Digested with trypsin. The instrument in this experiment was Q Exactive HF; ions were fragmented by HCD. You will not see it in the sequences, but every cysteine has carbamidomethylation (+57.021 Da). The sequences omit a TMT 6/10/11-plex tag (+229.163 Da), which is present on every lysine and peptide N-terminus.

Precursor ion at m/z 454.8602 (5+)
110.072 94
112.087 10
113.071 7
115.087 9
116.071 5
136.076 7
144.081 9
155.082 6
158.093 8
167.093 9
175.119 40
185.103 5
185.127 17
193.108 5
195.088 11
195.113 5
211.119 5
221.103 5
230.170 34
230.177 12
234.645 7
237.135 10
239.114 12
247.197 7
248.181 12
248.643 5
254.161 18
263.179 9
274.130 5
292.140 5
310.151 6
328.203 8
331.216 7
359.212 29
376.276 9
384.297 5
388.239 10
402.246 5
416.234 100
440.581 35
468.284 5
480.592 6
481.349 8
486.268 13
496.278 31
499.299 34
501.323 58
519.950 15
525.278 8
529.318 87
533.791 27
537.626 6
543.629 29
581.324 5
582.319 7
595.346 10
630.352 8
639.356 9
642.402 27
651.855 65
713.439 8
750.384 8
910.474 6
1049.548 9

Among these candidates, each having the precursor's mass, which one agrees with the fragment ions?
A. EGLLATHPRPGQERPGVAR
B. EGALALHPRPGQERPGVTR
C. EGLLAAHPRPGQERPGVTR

Candidate A. b and y ions matched in the spectrum: 16 for A, 7 for B and 10 for C.

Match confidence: 99%
Matched peaks: [(110.072, "H immonium"), (112.087, "R-NH3 immonium"), (155.082, "int(PG)"), (158.093, "y1-NH3"), (175.119, "y1"), (185.127, "int(LA)"), (211.119, "int(TH-CO)"), (221.103, "int(TH-H2O)"), (230.170, "whole tag"), (239.114, "int(TH)"), (254.161, "int(PR)"), (292.140, "int(ATH-H2O)"), (310.151, "int(ATH)"), (328.203, "y6(2+)"), (331.216, "a1"), (359.212, "b1"), (388.239, "a2"), (402.246, "y4"), (416.234, "b2"), (440.581, "y12(3+)"), (486.268, "y13(3+)"), (496.278, "b12(3+)"), (499.299, "y5"), (501.323, "a3"), (519.950, "y14(3+)"), (525.278, "y10-NH3(2+)"), (529.318, "b3"), (533.791, "y10(2+)"), (543.629, "y15(3+)"), (581.324, "y16(3+)"), (642.402, "b4"), (651.855, "y12-NH3(2+)"), (713.439, "b5"), (1049.548, "y10-NH3")]